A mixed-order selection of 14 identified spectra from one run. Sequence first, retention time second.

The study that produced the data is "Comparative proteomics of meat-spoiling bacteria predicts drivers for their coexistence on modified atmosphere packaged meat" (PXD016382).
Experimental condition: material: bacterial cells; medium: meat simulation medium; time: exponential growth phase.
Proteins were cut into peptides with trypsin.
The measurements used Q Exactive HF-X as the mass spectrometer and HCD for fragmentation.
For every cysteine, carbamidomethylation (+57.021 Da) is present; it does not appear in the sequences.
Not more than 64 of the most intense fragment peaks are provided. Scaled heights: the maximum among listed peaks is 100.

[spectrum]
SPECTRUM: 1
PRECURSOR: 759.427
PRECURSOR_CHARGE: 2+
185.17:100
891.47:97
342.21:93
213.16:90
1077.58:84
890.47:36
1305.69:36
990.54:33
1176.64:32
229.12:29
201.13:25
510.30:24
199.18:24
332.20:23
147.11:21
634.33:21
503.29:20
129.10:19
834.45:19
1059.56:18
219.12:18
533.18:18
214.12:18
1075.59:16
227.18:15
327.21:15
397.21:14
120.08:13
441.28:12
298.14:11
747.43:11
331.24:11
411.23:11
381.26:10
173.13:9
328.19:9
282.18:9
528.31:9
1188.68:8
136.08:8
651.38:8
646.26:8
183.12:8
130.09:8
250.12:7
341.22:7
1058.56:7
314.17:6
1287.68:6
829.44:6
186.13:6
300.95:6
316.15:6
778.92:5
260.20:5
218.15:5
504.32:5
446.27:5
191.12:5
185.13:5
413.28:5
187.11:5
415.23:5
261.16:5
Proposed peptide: IVEVSVGSLMGDAIK
Probability: 99%
Competing matches: none found
Fragment annotation: 129.10 [y1-H2O]; 130.09 [y1-NH3]; 147.11 [y1]; 173.13 [SL-CO internal]; 183.12 [SL-H2O internal]; 185.13 [AI internal]; 185.17 [a2]; 187.11 [VS internal]; 201.13 [SL internal]; 213.16 [b2]; 229.12 [VE internal]; 260.20 [y2]; 298.14 [EVS-H2O internal]; 316.15 [EVS internal]; 331.24 [y3]; 342.21 [b3]; 413.28 [a4]; 415.23 [VEVS internal]; 441.28 [b4]; 446.27 [y4]; 503.29 [y5]; 510.30 [b5-H2O]; 528.31 [b5]; 634.33 [y6]; 834.45 [y8]; 891.47 [y9]; 990.54 [y10]; 1059.56 [y11-H2O]; 1077.58 [y11]; 1176.64 [y12]; 1287.68 [y13-H2O]; 1305.69 [y13]
Recorded at 57.4 min

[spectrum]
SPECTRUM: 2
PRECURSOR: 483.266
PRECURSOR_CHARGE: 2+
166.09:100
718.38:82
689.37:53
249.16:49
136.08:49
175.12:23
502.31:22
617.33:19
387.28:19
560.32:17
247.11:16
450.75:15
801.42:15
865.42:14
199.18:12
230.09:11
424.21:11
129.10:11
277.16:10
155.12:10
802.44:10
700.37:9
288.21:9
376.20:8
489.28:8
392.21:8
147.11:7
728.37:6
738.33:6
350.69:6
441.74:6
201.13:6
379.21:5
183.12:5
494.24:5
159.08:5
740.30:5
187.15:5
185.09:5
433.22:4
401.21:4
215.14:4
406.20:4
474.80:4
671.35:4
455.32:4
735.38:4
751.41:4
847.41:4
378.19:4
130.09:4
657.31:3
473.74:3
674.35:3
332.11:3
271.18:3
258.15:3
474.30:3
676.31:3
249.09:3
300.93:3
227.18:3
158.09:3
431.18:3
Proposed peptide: YIEAISNR
Probability: 90%
Competing matches: none found
Fragment annotation: 136.08 [Imm-Y]; 158.09 [y1-NH3]; 175.12 [y1]; 249.16 [a2]; 277.16 [b2]; 376.20 [y3]; 406.20 [b3]; 489.28 [y4]; 560.32 [y5]; 671.35 [y6-H2O]; 689.37 [y6]
Further peaks fit a co-eluting peptide: VM[Oxidation]TDDVIR [z=2] - 247.11 [b2]; 288.21 [y2]; 387.28 [y3]; 502.31 [y4]; 617.33 [y5]; 718.38 [y6]; 865.42 [y7]
Recorded at 33.3 min

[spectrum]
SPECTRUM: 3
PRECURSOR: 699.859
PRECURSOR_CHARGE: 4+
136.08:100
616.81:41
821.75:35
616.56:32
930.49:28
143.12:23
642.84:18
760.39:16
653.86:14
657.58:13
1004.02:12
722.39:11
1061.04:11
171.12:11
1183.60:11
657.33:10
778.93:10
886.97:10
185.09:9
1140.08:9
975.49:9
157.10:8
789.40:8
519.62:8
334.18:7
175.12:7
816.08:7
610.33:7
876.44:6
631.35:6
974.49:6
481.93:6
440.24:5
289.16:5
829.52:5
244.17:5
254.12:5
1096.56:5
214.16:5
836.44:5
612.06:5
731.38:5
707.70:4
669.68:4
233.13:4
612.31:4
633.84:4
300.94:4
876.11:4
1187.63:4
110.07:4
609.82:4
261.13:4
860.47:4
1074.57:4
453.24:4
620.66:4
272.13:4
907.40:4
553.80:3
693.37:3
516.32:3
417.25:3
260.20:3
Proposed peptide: GIYPSSANFSTDLHSLGQYIQEGRR
Probability: 99%
Competing matches: none found
Fragment annotation: 110.07 [Imm-H]; 136.08 [Imm-Y]; 143.12 [a2]; 157.10 [PS-CO internal]; 171.12 [b2]; 175.12 [y1]; 185.09 [PS internal]; 233.13 [YP-CO internal]; 254.12 [PSS-H2O internal]; 261.13 [YP internal]; 272.13 [PSS internal]; 334.18 [b3]; 481.93 [y12^3]; 519.62 [y13^3]; 553.80 [y9^2]; 616.56 [y22^4]; 616.81 [y22^4 13C]; 620.66 [y16^3]; 653.86 [y11^2]; 657.33 [y23^4]; 657.58 [y23^4 13C]; 669.68 [y17^3]; 707.70 [y18^3]; 722.39 [y12^2]; 731.38 [y19^3]; 760.39 [y20^3]; 778.93 [y13^2]; 789.40 [y21^3]; 821.75 [y22^3]; 836.44 [y14^2]; 886.97 [y15^2]; 930.49 [y16^2]; 1004.02 [y17^2]; 1061.04 [y18^2]; 1096.56 [y19^2]; 1140.08 [y20^2]; 1183.60 [y21^2]
Further peaks fit a co-eluting peptide: QLLVEHDSVVDVEDVLER [z=3] - 417.25 [y3]; 516.32 [y4]; 631.35 [y5]; 974.49 [y8]
Recorded at 55.4 min

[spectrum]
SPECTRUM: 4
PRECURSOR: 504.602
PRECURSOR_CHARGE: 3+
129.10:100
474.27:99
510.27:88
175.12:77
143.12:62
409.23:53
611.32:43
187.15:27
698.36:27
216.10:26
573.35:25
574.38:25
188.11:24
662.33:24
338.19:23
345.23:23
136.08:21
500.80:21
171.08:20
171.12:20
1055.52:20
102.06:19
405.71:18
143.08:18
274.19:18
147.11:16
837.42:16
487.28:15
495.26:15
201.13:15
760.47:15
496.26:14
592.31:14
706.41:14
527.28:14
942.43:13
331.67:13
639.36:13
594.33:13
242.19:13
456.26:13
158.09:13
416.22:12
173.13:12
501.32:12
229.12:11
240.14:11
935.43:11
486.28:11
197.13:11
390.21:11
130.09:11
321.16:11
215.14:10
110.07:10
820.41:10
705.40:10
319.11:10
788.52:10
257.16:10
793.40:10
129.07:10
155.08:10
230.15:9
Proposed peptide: NTLKLDESTTAYR
Probability: 99%
Competing matches: none found
Fragment annotation: 102.06 [Imm-E]; 136.08 [Imm-Y]; 158.09 [y1-NH3]; 175.12 [y1]; 188.11 [a2]; 216.10 [b2]; 321.16 [y2-NH3]; 338.19 [y2]; 409.23 [y3]; 510.27 [y4]; 592.31 [y10^2]; 611.32 [y5]; 698.36 [y6]; 942.43 [y8]; 1055.52 [y9]
Recorded at 35.7 min

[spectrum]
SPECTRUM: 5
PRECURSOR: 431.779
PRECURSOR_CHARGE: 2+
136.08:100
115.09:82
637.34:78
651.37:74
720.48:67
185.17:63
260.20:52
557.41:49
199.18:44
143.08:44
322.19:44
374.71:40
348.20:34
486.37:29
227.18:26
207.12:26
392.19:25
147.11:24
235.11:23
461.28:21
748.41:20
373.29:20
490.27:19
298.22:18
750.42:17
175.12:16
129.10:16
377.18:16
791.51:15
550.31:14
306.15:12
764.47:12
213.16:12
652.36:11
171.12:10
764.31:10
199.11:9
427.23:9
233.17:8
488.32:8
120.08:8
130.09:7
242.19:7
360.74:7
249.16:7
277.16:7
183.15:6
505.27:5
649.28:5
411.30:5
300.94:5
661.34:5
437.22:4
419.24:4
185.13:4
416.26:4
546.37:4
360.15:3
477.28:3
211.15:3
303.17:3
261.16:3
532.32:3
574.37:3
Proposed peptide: AAYALLLK
Probability: 99%
Competing matches: none found
Fragment annotation: 115.09 [a2]; 129.10 [y1-H2O]; 130.09 [y1-NH3]; 136.08 [Imm-Y]; 143.08 [b2]; 147.11 [y1]; 185.13 [AL internal]; 199.18 [LL-CO internal]; 207.12 [AY-CO internal]; 227.18 [LL internal]; 235.11 [AY internal]; 242.19 [y2-H2O]; 260.20 [y2]; 298.22 [ALL internal]; 306.15 [b3]; 348.20 [YAL internal]; 360.74 [y6^2]; 373.29 [y3]; 377.18 [b4]; 411.30 [ALLL internal]; 419.24 [AYAL internal]; 461.28 [YALL internal]; 486.37 [y4]; 490.27 [b5]; 557.41 [y5]; 720.48 [y6]; 791.51 [y7]
Recorded at 49.0 min

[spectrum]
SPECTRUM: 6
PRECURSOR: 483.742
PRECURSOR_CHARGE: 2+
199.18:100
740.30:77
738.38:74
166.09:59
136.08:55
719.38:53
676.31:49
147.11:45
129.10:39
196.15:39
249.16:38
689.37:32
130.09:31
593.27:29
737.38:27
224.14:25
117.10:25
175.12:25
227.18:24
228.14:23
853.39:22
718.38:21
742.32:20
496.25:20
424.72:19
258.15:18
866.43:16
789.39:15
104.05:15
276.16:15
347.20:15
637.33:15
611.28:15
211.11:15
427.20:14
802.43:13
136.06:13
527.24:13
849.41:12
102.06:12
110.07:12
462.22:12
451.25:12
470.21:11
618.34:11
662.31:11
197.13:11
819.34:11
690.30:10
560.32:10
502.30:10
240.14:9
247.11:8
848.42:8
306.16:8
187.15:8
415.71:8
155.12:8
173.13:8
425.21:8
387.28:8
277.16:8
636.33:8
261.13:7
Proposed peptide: IIM[Oxidation]MDAEK
Probability: 98%
Competing matches: none found
Fragment annotation: 102.06 [Imm-E]; 104.05 [Imm-M]; 129.10 [y1-H2O]; 130.09 [y1-NH3]; 147.11 [y1]; 199.18 [a2]; 227.18 [b2]; 258.15 [y2-H2O]; 276.16 [y2]; 347.20 [y3]; 427.20 [y7^2]; 462.22 [y4]; 593.27 [y5]; 676.31 [y6-CH4SO]; 740.30 [y6]; 789.39 [y7-CH4SO]; 853.39 [y7]
Recorded at 33.5 min

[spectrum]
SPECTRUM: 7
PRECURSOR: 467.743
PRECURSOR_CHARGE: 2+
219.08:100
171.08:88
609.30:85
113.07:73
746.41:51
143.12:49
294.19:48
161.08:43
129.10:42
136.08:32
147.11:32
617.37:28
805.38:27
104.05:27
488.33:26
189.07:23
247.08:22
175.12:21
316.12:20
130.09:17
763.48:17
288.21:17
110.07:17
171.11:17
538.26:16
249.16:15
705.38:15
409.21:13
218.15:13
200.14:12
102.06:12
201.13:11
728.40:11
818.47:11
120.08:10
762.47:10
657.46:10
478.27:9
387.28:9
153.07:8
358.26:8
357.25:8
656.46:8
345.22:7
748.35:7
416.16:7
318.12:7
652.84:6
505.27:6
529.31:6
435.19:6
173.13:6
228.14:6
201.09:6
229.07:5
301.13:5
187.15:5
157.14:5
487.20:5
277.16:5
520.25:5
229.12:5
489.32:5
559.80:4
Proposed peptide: GMEETVIR
Probability: 99%
Competing matches: none found
Fragment annotation: 102.06 [Imm-E]; 104.05 [Imm-M]; 161.08 [a2]; 175.12 [y1]; 189.07 [b2]; 288.21 [y2]; 318.12 [b3]; 387.28 [y3]; 488.33 [y4]; 617.37 [y5]; 728.40 [y6-H2O]; 746.41 [y6]
Recorded at 35.7 min

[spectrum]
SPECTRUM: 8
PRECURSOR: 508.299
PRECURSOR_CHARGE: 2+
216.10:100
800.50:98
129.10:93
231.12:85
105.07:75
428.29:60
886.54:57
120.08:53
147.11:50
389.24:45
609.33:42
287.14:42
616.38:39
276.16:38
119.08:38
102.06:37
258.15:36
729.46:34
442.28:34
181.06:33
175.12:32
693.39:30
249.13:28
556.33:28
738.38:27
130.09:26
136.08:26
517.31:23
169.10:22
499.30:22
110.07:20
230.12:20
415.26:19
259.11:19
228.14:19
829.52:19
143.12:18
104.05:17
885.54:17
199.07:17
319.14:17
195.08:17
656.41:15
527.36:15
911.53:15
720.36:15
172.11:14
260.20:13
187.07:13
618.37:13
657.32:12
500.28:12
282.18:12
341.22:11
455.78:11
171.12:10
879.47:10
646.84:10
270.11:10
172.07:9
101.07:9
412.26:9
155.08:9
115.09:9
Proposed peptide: SQALVQLEK
Probability: 99%
Competing matches: none found
Fragment annotation: 101.07 [Imm-Q]; 102.06 [Imm-E]; 129.10 [y1-H2O]; 130.09 [y1-NH3]; 147.11 [y1]; 199.07 [b2-NH3]; 216.10 [b2]; 258.15 [y2-H2O]; 270.11 [b3-NH3]; 276.16 [y2]; 287.14 [b3]; 341.22 [LVQ internal]; 389.24 [y3]; 412.26 [QALV internal]; 455.78 [y8-H2O^2]; 500.28 [y4-NH3]; 517.31 [y4]; 616.38 [y5]; 729.46 [y6]; 800.50 [y7]; 911.53 [y8-NH3]
Recorded at 38.2 min

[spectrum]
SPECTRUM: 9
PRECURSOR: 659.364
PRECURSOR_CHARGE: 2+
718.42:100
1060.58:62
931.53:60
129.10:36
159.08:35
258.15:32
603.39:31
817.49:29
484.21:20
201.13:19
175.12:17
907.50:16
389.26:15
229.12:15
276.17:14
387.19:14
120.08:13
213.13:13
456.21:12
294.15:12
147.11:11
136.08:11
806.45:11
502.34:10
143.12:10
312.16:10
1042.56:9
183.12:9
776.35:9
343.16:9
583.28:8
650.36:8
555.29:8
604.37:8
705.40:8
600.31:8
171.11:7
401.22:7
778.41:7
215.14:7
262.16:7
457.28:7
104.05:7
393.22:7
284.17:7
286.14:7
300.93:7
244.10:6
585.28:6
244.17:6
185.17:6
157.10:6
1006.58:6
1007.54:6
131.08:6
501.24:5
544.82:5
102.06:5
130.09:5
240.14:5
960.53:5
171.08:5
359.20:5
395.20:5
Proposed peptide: TGVENVDTLLTR
Probability: 99%
Competing matches: none found
Fragment annotation: 102.06 [Imm-E]; 129.10 [GV-CO internal]; 131.08 [a2]; 157.10 [GV internal]; 159.08 [b2]; 175.12 [y1]; 201.13 [VE-CO internal]; 215.14 [TL internal]; 229.12 [VE internal]; 240.14 [b3-H2O]; 244.10 [EN internal]; 258.15 [b3]; 276.17 [y2]; 286.14 [GVE internal]; 343.16 [VEN internal]; 359.20 [a4]; 387.19 [b4]; 389.26 [y3]; 484.21 [b5-NH3]; 501.24 [b5]; 502.34 [y4]; 583.28 [b6-NH3]; 600.31 [b6]; 603.39 [y5]; 650.36 [parent-H2O^2]; 718.42 [y6]; 817.49 [y7]; 931.53 [y8]; 1042.56 [y9-H2O]; 1060.58 [y9]
Recorded at 48.8 min

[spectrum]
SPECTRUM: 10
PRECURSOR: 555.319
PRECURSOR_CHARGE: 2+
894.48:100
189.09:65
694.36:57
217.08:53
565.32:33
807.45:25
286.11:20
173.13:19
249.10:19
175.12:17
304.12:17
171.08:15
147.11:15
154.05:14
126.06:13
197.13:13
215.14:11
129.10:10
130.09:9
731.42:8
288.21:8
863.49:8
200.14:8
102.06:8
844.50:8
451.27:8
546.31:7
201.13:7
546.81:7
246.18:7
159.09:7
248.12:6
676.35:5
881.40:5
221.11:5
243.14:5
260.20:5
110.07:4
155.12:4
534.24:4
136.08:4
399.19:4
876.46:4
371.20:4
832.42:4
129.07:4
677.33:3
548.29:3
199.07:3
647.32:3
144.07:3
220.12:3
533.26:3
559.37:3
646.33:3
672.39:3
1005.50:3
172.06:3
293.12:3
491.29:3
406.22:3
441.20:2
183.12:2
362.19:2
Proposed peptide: QHIGDLWIK
Probability: 99%
Competing matches: none found
Fragment annotation: 110.07 [Imm-H]; 129.10 [y1-H2O]; 130.09 [y1-NH3]; 147.11 [y1]; 159.09 [Imm-W]; 248.12 [b2-H2O]; 249.10 [b2-NH3]; 260.20 [y2]; 362.19 [b3-NH3]; 491.29 [y8^2]; 533.26 [b5-H2O]; 534.24 [b5-NH3]; 546.31 [parent-H2O^2]; 546.81 [parent-NH3^2]; 559.37 [y4]; 646.33 [b6-H2O]; 647.32 [b6-NH3]; 731.42 [y6]; 832.42 [b7-H2O]; 844.50 [y7]
Further peaks fit a co-eluting peptide: SESLENYIR [z=2] - 175.12 [y1]; 217.08 [b2]; 288.21 [y2]; 304.12 [b3]; 451.27 [y3]; 565.32 [y4]; 694.36 [y5]; 807.45 [y6]; 894.48 [y7]
Recorded at 42.9 min

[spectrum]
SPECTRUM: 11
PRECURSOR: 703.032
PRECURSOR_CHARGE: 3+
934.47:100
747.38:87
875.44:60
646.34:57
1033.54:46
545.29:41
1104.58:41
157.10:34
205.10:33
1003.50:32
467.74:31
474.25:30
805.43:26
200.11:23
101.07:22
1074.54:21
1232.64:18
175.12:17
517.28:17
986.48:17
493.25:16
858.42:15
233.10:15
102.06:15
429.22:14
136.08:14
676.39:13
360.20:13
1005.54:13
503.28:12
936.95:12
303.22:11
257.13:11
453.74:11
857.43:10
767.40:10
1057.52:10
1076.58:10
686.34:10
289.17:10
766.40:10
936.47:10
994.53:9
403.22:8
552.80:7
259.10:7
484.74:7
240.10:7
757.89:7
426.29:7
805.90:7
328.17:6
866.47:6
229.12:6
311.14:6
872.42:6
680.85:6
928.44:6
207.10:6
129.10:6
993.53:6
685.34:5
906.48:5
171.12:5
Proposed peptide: LRGVSYEEVAQQTTANANR
Probability: 99%
Competing matches: none found
Fragment annotation: 101.07 [Imm-Q]; 102.06 [Imm-E]; 129.10 [GV-CO internal]; 136.08 [Imm-Y]; 157.10 [GV internal]; 171.12 [VA internal]; 175.12 [y1]; 200.11 [AQ internal]; 229.12 [EV internal]; 257.13 [QQ internal]; 259.10 [EE internal]; 289.17 [y2]; 328.17 [AQQ internal]; 360.20 [y3]; 403.22 [b7^2]; 426.29 [b4]; 429.22 [y8-H2O^2]; 467.74 [b8^2]; 474.25 [y4]; 493.25 [y9-H2O^2]; 517.28 [b9^2]; 545.29 [y5]; 552.80 [b10^2]; 646.34 [y6]; 676.39 [b6]; 680.85 [b12^2]; 747.38 [y7]; 805.43 [b7]; 857.43 [y8-H2O]; 858.42 [y8-NH3]; 875.44 [y8]; 906.48 [a8]; 934.47 [b8]; 986.48 [y9-NH3]; 1003.50 [y9]; 1033.54 [b9]; 1057.52 [y10-NH3]; 1074.54 [y10]; 1076.58 [a10]; 1104.58 [b10]; 1232.64 [b11]
Recorded at 38.7 min

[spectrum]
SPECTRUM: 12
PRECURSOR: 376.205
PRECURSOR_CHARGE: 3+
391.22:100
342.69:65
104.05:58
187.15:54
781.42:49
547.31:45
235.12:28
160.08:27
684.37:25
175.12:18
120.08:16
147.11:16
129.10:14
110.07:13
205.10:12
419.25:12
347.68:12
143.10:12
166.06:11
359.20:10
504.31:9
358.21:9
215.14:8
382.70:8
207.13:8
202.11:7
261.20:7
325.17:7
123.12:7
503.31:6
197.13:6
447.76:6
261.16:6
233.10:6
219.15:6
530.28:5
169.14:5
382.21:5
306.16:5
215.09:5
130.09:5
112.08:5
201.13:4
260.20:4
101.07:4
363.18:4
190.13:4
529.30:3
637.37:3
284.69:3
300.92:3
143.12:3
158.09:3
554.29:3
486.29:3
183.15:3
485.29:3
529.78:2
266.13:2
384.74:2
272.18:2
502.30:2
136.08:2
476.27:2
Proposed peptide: MTLPHQLMR
Probability: 99%
Competing matches: none found
Fragment annotation: 101.07 [Imm-Q]; 104.05 [Imm-M]; 110.07 [Imm-H]; 158.09 [y1-NH3]; 175.12 [y1]; 187.15 [TL-CO internal]; 197.13 [TL-H2O internal]; 205.10 [a2]; 207.13 [PH-CO internal]; 215.09 [b2-H2O]; 215.14 [TL internal]; 233.10 [b2]; 235.12 [PH internal]; 266.13 [HQ internal]; 306.16 [y2]; 342.69 [y5^2]; 363.18 [PHQ internal]; 382.70 [y6-NH3^2]; 391.22 [y6^2]; 419.25 [y3]; 447.76 [y7^2]; 476.27 [LPHQ internal]; 529.30 [y4-H2O]; 530.28 [y4-NH3]; 547.31 [y4]; 684.37 [y5]; 781.42 [y6]
Recorded at 40.3 min

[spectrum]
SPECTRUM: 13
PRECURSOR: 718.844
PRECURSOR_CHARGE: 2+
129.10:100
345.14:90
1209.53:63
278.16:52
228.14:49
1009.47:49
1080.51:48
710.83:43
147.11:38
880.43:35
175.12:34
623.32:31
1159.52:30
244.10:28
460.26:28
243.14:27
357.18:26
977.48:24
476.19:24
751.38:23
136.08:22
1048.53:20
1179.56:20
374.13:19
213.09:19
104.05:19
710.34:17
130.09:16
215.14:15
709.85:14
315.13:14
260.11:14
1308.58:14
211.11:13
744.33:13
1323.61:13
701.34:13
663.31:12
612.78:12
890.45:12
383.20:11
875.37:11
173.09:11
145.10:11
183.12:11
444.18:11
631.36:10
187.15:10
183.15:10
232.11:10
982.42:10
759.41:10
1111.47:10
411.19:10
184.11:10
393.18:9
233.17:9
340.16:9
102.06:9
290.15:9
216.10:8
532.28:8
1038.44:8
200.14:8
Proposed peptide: KVGNYMTSYDMK
Probability: 95%
Competing matches: none found
Fragment annotation: 104.05 [Imm-M]; 129.10 [y1-H2O]; 130.09 [y1-NH3]; 136.08 [Imm-Y]; 147.11 [y1]; 278.16 [y2]; 393.18 [y3]; 744.33 [y6]; 875.37 [y7]; 1038.44 [y8]; 1159.52 [b10]; 1308.58 [y11]
Further peaks fit a co-eluting peptide: INEAEEQYGLDR [z=2] - 175.12 [y1]; 228.14 [b2]; 290.15 [y2]; 357.18 [b3]; 460.26 [y4]; 623.32 [y5]; 751.38 [y6]; 880.43 [y7]; 1009.47 [y8]; 1080.51 [y9]
Recorded at 35.8 min

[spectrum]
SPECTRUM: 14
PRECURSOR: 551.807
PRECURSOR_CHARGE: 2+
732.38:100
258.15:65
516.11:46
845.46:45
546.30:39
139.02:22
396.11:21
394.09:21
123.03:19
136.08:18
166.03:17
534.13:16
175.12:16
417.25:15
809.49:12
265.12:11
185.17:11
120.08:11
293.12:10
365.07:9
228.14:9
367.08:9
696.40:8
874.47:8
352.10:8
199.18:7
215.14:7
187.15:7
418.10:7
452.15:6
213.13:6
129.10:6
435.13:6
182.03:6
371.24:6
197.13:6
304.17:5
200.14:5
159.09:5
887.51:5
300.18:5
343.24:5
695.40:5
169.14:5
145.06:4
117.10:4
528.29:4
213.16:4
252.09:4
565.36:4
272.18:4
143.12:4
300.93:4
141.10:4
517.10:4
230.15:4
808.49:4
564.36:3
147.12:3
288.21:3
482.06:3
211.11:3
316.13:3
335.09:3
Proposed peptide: SGLLWEIER
Probability: 99%
Competing matches: none found
Fragment annotation: 145.06 [b2]; 159.09 [Imm-W]; 175.12 [y1]; 230.15 [a3]; 258.15 [b3]; 272.18 [LW-CO internal]; 300.18 [LW internal]; 304.17 [y2]; 316.13 [WE internal]; 343.24 [a4]; 371.24 [b4]; 417.25 [y3]; 528.29 [y4-H2O]; 546.30 [y4]; 732.38 [y5]; 845.46 [y6]
Recorded at 54.1 min